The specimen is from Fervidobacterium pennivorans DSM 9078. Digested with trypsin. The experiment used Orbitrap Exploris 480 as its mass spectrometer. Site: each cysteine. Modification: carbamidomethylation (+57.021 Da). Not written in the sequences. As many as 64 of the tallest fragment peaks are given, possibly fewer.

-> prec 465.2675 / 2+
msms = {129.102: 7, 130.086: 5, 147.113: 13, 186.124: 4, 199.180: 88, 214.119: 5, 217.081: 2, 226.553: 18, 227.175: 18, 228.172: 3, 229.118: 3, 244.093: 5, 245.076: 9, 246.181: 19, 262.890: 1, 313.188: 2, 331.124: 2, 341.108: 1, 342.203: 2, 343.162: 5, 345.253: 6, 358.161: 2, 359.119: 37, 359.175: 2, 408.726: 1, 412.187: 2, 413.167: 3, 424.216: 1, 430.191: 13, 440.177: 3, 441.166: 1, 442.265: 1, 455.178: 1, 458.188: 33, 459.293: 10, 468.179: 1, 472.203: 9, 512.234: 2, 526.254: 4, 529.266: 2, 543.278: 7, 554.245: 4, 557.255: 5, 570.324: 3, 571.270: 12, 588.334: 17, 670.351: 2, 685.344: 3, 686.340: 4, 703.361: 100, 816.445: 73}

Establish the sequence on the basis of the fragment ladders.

The neutral mass of the precursor (m/z 465.2675, 2+) is 928.520 Da.

From a start of water plus a proton (19.018), the y ions read from the C-terminal end:
y1 147.113: +128.095 = K
y2 246.181: +99.068 = V
y3 345.253: +99.072 = V
y4 459.293: +114.040 = N
y5 588.334: +129.041 = E
y6 703.361: +115.027 = D
y7 816.445: +113.084 = L/I
Whole peptide (MH+) minus the last y ion: 113.08 = L/I

Starting from a proton (1.007), the b series reads from the N-terminus:
b2 227.175: +226.168 = possibly L/I + L/I
b3 342.203: +115.028 = D

Matched to ILDENVVK, 928.523 Da calc. Note that the steps do not separate L from I.

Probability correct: 99%
Ions assigned:
m/z 147.11: y1
m/z 246.18: y2
m/z 345.25: y3
m/z 459.29: y4
m/z 588.33: y5
m/z 703.36: y6
m/z 816.45: y7
m/z 408.73: y7²⁺
m/z 227.18: b2
m/z 342.20: b3
m/z 129.10: y1-H2O
m/z 130.09: y1-NH3
m/z 228.17: y2-H2O
m/z 442.27: y4-NH3
m/z 570.32: y5-H2O
m/z 685.34: y6-H2O
m/z 686.34: y6-NH3
m/z 199.18: a2
m/z 186.12: internal NV-CO
m/z 214.12: internal NV
m/z 217.08: internal DE-CO
m/z 229.12: internal LD
m/z 244.09: internal EN
m/z 245.08: internal DE
m/z 313.19: internal NVV
m/z 341.11: internal DEN-H2O
m/z 343.16: internal ENV
m/z 358.16: internal LDE
m/z 359.12: internal DEN
m/z 458.19: internal DENV
m/z 472.20: internal LDEN